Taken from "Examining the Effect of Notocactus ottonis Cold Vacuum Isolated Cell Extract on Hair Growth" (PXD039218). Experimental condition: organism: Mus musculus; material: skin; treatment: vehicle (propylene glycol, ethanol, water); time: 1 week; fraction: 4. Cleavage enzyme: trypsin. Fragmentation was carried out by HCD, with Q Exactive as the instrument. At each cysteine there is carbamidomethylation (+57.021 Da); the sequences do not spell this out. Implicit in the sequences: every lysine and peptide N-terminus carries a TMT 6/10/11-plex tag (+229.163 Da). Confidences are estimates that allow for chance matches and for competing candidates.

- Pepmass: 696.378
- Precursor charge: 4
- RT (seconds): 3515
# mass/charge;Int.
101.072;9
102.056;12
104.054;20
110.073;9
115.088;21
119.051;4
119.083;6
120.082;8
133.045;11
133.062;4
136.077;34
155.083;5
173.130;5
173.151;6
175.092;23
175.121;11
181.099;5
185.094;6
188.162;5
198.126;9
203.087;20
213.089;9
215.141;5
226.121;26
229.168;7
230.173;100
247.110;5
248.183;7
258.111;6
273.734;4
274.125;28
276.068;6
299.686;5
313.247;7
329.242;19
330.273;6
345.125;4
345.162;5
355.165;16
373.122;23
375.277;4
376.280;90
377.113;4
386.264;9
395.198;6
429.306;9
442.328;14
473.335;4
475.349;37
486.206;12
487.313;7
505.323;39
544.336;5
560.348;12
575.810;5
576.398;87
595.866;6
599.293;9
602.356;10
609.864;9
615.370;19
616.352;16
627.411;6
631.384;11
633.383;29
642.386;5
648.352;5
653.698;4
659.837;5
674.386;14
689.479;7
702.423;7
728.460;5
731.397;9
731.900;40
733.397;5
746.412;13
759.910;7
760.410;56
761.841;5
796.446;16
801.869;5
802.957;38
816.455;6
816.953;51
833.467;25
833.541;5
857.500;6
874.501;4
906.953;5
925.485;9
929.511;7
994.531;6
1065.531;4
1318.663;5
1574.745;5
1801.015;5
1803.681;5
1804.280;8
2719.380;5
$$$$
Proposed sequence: VICMGAKEN(deam)GLPQEYQEK, probability 98%
PTMs: deamidation on N9 | Elemental formula: C113[13C]12H203N26[15N]3O37S2 | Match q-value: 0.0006 | From protein: Gamma-glutamylcyclotransferase (Ggct, Q9D7X8) | Residues: 142-159 | Neutral mass: 2781.483 Da | Order taken from the database: G5-K7, P12-Q13
Peak annotations: 376.280 = y_1 | 505.323 = y_2 | 633.383 = y_3 | 796.446 = y_4 | 925.485 = y_5 | 575.810 = y_7++ | 329.242 = b_1 | 442.328 = b_2 | 602.356 = b_3 | 733.397 = b_4 | 609.864 = b_7++ | 674.386 = b_8++ | 731.900 = b_9++ | 760.410 = b_10++ | 816.953 = b_11++ | 929.511 = b_13++ | 487.313 = y_2-H2O | 615.370 = y_3-H2O | 616.352 = y_3-NH3 | 355.165 = int(PQE) | 101.072 = imm(Q) | 102.056 = imm(E) | 104.054 = imm(M) | 133.045 = imm(C(cam)) | 136.077 = imm(Y) | 230.173 = cleaved tag